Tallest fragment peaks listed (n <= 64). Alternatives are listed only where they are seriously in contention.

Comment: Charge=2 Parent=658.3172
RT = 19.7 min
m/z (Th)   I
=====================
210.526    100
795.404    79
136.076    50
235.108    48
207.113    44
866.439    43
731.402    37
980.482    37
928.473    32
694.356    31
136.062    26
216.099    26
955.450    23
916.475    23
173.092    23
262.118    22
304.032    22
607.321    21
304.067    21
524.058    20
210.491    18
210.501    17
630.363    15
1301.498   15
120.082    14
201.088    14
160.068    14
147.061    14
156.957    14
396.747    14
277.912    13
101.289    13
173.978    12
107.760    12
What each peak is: 795.404: y7; 136.076: immonium Y; 235.108: b2; 207.113: a2; 866.439: y8; 731.402: y7-CH4SO; 980.482: y9; 694.356: y6; 607.321: y5
Proposed sequence: YATNATSM[+15.9949]ALTR
Assignment confidence: secure, 99%
Other candidates: none
Elemental formula: C54H90N16O20S
Precursor error: -3.0 ppm
From protein: aspartyl aminopeptidase (TGME49_297970, A0A125YW18)
Position in protein: 414-425
Measured neutral mass: 1314.620 Da
Order not shown by the fragments: Y1-A2, M8-R12

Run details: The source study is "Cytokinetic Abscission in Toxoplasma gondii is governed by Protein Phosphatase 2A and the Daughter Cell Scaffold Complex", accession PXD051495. Origin (species): Toxoplasma gondii. Digestion of the proteins employed trypsin. Instrument | Q Exactive HF.